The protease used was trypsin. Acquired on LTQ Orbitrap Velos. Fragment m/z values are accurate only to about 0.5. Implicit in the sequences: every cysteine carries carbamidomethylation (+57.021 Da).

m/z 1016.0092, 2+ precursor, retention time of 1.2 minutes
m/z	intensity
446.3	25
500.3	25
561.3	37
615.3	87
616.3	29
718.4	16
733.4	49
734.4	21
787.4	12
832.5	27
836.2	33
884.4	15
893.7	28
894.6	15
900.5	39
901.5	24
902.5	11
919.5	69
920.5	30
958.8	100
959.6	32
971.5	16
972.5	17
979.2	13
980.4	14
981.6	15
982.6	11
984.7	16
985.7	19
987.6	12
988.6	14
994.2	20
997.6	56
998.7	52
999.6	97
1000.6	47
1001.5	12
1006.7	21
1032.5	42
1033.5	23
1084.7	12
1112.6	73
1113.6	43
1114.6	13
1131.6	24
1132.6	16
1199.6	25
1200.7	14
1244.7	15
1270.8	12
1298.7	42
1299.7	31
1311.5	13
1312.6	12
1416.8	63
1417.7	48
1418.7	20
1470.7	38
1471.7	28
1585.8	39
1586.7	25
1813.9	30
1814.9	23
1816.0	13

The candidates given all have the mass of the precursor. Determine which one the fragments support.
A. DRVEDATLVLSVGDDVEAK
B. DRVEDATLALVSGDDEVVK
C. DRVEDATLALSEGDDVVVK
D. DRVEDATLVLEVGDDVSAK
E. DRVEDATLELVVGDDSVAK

The peptide is DRVEDATLVLSVGDDVEAK (A). Matched b and y ions stand at 21 for A, 12 for B, 11 for C, 13 for D and 9 for E.

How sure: 99%
Peak assignments: y4 (446.3) | b4 (500.3) | y5 (561.3) | b5 (615.3) | b5 isotope (616.3) | y7 (733.4) | y7 isotope (734.4) | b7 (787.4) | y8 (832.5) | b8 (900.5) | y9 (919.5) | y9 isotope (920.5) | y18 2+ (958.8) | a9 (971.5) | b9-H2O (981.6) | b9-H2O isotope (982.6) | b9 (999.6) | b9 isotope (1000.6) | y10 (1032.5) | y10 isotope (1033.5) | a10 (1084.7) | b10 (1112.6) | b10 isotope (1113.6) | y11 (1131.6) | y11 isotope (1132.6) | b11 (1199.6) | b11 isotope (1200.7) | y12 (1244.7) | a12 (1270.8) | b12 (1298.7) | b12 isotope (1299.7) | y14 (1416.8) | y14 isotope (1417.7) | b14 (1470.7) | b14 isotope (1471.7) | b15 (1585.8) | b15 isotope (1586.7) | b17 (1813.9) | b17 isotope (1814.9)